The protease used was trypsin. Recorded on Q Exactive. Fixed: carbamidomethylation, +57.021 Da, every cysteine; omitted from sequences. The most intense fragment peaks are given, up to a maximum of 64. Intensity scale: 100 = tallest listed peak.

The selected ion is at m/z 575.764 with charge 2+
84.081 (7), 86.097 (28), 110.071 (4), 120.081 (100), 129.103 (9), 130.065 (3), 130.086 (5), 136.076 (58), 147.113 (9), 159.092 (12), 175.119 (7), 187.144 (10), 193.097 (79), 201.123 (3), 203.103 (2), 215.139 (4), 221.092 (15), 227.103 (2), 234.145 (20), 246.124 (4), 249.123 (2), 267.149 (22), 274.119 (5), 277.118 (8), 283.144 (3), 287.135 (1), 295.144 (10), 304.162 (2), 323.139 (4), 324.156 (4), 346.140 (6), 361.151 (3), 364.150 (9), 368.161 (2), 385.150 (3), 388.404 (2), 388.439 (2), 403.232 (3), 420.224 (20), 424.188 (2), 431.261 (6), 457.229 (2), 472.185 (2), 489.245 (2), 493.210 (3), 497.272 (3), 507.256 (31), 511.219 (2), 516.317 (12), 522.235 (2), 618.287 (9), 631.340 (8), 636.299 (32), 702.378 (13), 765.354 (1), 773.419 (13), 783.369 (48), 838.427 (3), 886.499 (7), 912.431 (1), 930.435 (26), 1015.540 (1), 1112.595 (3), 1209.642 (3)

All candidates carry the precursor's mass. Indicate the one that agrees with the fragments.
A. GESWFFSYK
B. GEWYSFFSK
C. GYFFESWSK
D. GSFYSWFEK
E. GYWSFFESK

C: GYFFESWSK.

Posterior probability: 99%
Explained peaks:
imm(F): 120.081
a2: 193.097
imm(Y): 136.076
y6: 783.369
y5: 636.299
y4: 507.256
y7: 930.435
int FF-CO: 267.149
y3: 420.224
y2: 234.145
b2: 221.092
imm(W): 159.092
int FF: 295.144
y1-H2O: 129.103
int FES: 364.150
y5-H2O: 618.287
y1: 147.113
int FE: 277.118
imm(K-NH3): 84.081
int FES-H2O: 346.140
y1-NH3: 130.086
int SW: 274.119
int SW-CO: 246.124
int SWS: 361.151
int FFE: 424.188
int FFES: 511.219
y4-H2O: 489.245
int FE-CO: 249.123
b3: 368.161
y7-H2O: 912.431
y6-H2O: 765.354
Likely co-fragmented peptide: TLAQTPPELAADIVER, 3+, precursor 575.31. Ions: y1 175.119, b2 215.139, y2 304.162, y3 403.232, y4 516.317, y5 631.340, y6 702.378, y7 773.419, b8 838.427, y8 886.499, y9 1015.540, y10 1112.595, y11 1209.642